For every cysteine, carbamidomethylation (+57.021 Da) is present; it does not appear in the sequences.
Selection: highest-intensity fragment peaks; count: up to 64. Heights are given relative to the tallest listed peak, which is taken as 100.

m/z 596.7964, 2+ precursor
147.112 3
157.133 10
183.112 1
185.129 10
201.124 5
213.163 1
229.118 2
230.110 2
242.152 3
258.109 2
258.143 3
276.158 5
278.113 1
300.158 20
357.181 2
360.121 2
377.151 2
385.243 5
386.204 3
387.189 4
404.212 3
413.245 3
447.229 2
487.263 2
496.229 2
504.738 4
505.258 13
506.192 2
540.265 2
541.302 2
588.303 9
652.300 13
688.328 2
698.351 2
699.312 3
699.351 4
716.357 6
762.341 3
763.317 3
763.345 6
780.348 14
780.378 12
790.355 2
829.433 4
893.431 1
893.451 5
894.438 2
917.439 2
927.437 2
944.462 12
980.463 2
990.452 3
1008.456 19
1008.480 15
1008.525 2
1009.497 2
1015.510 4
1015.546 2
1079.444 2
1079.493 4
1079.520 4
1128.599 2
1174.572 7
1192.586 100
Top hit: LADLQM[+15.9949]TQEK
Est. probability: 99%
Mods: oxidation on M6; Calculated mass: 1191.5805 Da; Bond coverage: 9 of 9; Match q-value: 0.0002; Neutral mass: 1191.578 Da; Residues the ladder does not order: none
Fragment assignments: 147.11 = y1+, 157.13 = a2+, 185.13 = b2+, 258.14 = y2-H2O+, 276.16 = y2+, 300.16 = b3+, 377.15 = QM[+15.9949]T internal, 385.24 = a4+, 386.20 = y3-H2O+, 387.19 = y3-NH3+, 404.21 = y3+, 413.25 = b4+, 447.23 = y7++, 496.23 = y8-NH3++, 504.74 = y8++, 505.26 = y4+, 506.19 = M[+15.9949]TQE internal, 540.27 = y9++, 541.30 = b5+, 588.30 = y5-CH4SO+, 652.30 = y5+, 688.33 = b6+, 716.36 = y6-CH4SO+, 762.34 = y6-H2O+, 763.32 = y6-NH3+, 780.35 = y6+, 893.43 = y7+, 917.44 = b8+, 990.45 = y8-H2O+, 1008.46 = y8+, 1015.51 = y9-CH4SO+, 1079.49 = y9+, 1192.59 = p+

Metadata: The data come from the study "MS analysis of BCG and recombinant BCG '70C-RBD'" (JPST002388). Conditions of this sample: organism: Mycobacterium bovis BCG; medium: Sauton medium; extract: SDS-PAGE gel band, in-gel trypsin digest. Peptides were produced with trypsin as the protease. Spectrometer: TripleTOF 5600.